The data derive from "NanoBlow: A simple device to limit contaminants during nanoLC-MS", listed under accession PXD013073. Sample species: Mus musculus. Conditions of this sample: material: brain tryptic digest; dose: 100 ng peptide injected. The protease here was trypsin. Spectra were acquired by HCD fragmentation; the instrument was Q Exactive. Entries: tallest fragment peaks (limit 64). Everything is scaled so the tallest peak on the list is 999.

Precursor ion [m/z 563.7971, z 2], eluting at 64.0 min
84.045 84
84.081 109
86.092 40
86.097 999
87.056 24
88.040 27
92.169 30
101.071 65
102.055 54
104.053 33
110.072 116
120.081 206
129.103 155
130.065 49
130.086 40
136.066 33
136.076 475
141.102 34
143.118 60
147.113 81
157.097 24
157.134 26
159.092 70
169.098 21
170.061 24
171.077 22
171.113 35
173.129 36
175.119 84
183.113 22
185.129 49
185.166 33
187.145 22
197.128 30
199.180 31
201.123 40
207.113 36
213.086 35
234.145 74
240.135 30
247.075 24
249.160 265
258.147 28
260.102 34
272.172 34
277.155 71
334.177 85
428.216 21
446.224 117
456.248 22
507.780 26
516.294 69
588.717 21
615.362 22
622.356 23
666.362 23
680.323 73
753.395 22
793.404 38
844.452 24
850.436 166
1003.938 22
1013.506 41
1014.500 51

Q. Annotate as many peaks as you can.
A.
mz,ion
86.097,imm(L/I)
136.076,imm(Y)
249.160,a2
120.081,imm(F)
850.436,y8
129.103,y1-18
446.224,y4
84.081,imm(K-17)
334.177,b3
147.113,y1
234.145,y2
680.323,y6
277.155,b2
143.118,internal-GI-28
1014.500,y9 M+1
1013.506,y9
201.123,internal-IS
130.086,y1-17
793.404,y7
173.129,internal-IS-28
171.113,internal-GI
213.086,internal-PD
240.135,internal-GIS-18
258.147,internal-GIS
88.040,imm(D)
183.113,internal-IS-18
428.216,y4-18

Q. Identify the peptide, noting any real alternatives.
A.
1. IYGISFPDSK: 0.99

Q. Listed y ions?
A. y1, y2, y4, y6, y7, y8 and y9.

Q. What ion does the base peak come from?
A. The ion at m/z 86.097 is imm(L/I), corresponding to the immonium ion of leucine or isoleucine.